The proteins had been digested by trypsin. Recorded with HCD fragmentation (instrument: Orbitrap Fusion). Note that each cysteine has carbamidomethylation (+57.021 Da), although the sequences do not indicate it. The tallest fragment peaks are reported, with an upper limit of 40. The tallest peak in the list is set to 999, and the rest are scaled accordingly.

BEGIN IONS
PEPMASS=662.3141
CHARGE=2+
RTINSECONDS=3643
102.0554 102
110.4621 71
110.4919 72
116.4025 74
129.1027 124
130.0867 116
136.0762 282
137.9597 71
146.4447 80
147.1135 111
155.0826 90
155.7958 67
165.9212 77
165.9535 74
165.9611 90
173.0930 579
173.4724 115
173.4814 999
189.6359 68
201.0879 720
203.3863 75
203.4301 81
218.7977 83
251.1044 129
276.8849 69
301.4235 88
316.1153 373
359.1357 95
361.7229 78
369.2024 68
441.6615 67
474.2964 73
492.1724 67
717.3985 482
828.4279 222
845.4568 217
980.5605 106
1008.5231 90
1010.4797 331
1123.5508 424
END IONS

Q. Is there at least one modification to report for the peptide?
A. No, there is none to report.

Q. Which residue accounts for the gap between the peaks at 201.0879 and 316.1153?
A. The peaks are 115.0274 apart, matching aspartate (D) with residue mass 115.0269.

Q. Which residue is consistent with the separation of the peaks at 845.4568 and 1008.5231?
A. The separation is 163.0663, consistent with tyrosine (Y) at residue mass 163.0633.

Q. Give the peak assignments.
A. y1 +K = 147.1135; y4 +DLV = 474.2964; y6 +GW = 717.3985; y7 +Q = 845.4568; y8 +Y = 1008.5231; y9 +D = 1123.5508; b2 +AE = 201.0879; b3 +D = 316.1153; y1-H2O = 129.1027; y1-NH3 = 130.0867; y7-NH3 = 828.4279; a2 = 173.0930; internal GWD = 359.1357; imm. E = 102.0554; imm. Y = 136.0762

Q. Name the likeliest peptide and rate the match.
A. AEDYQGWDLVK (99%)